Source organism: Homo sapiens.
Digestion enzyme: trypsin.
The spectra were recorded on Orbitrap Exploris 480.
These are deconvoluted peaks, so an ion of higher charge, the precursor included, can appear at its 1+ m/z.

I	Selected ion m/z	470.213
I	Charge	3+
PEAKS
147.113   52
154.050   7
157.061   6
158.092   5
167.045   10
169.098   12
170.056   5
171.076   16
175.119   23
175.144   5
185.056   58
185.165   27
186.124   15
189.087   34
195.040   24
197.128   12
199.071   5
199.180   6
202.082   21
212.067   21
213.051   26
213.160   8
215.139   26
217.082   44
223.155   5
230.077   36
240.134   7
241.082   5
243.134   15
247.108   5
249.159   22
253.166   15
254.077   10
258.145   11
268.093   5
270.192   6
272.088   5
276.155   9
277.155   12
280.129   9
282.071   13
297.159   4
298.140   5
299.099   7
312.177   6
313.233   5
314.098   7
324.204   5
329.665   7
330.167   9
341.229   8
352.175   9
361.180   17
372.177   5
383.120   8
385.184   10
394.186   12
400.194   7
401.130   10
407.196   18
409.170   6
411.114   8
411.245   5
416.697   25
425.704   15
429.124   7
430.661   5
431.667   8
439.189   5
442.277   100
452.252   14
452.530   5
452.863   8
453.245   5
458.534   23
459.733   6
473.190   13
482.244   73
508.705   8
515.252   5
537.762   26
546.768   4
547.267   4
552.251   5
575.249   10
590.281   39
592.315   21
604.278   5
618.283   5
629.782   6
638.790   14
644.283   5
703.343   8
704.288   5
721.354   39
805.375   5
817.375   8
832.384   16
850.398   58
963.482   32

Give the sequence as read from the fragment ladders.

The neutral mass is 1407.617 Da for the 3+ precursor at m/z 470.213.

Stepping through the y ions from the C-terminus, beginning from water plus a proton (19.018):
y1 147.113: +128.095 = K
y2 276.155: +129.042 = E
y3 407.196: +131.041 = M
y4 592.315: +185.119 = K(+57.02)
y5 721.354: +129.039 = E
y6 850.398: +129.044 = E
y7 963.482: +113.084 = L/I
Last y -> MH+ (whole peptide): 445.14 = an open gap

Putting the steps together: <445.14>LEEK[+57.0215]MEK. This is not a full sequence. I and L are not distinguished.

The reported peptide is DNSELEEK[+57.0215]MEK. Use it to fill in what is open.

445.14: DNSE, 445.144 by calculation
Total: 1407.619 Da calculated, 1407.617 Da from the precursor.

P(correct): 90%
Peak labels: 147.11 = y1 | 276.16 = y2 | 407.20 = y3 | 592.32 = y4 | 721.35 = y5 | 361.18 = y5++ | 850.40 = y6 | 425.70 = y6++ | 963.48 = y7 | 482.24 = y7++ | 546.77 = y8++ | 590.28 = y9++ | 230.08 = b2 | 258.15 = y2-H2O | 703.34 = y5-H2O | 352.18 = y5-H2O++ | 832.38 = y6-H2O | 416.70 = y6-H2O++ | 537.76 = y8-H2O++ | 638.79 = y10-NH3++ | 212.07 = b2-H2O | 213.05 = b2-NH3 | 299.10 = b3-H2O | 429.12 = b4-NH3 | 202.08 = a2 | 189.09 = SE-CO internal | 199.07 = SE-H2O internal | 215.14 = EL-CO internal | 217.08 = SE internal | 243.13 = EL internal | 330.17 = SEL internal | 372.18 = ELE internal | 575.25 = EEK[+57.0215]M internal | 547.27 = y8++ isotope